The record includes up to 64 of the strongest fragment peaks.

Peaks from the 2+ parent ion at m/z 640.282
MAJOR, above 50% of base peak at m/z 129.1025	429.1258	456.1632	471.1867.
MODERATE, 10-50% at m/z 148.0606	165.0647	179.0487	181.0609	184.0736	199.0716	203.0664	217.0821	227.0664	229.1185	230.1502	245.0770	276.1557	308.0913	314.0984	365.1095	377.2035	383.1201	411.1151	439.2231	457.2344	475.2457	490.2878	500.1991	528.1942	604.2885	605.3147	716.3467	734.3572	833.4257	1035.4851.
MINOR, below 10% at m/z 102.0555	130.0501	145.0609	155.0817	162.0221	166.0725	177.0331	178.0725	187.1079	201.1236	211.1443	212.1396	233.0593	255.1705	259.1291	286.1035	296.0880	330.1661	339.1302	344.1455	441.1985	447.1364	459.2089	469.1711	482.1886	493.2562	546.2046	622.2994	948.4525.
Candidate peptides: {"EDSDVEDLTKE": 0.99}
Modified residues: none; Monoisotopic mass: 1278.5463 Da; Explained intensity: 39%; Cleavages seen: 9 of 10; Organism: Mus musculus; Neutral mass: 1278.549 Da; Order not fixed by the main ion series: E1-D2
Fragment annotation:
  429.1258 b4-H2O
  276.1557 y2
  734.3572 y6
  227.0664 b2-H2O
  377.2035 y3
  245.0770 b2
  605.3147 y5
  217.0821 a2
  314.0984 b3-H2O
  148.0606 y1
  833.4257 y7
  490.2878 y4
  528.1942 b5-H2O
  1035.4851 y9
  716.3467 y6-H2O
  102.0555 a1
  130.0501 y1-H2O
  330.1661 int. DLT
  459.2089 int. EDLT
  344.1455 int. DVE
  948.4525 y8
  259.1291 y2-NH3
  447.1364 b4
  546.2046 b5

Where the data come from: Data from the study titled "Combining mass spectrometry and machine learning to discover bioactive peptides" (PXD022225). Organism: Mus musculus. Conditions of this sample: material: liver; strain: C57BL/KS; genotype: Lepr db/+; health: lean control; time: age 15 weeks. Digestion enzyme: none used. Fragmentation by HCD.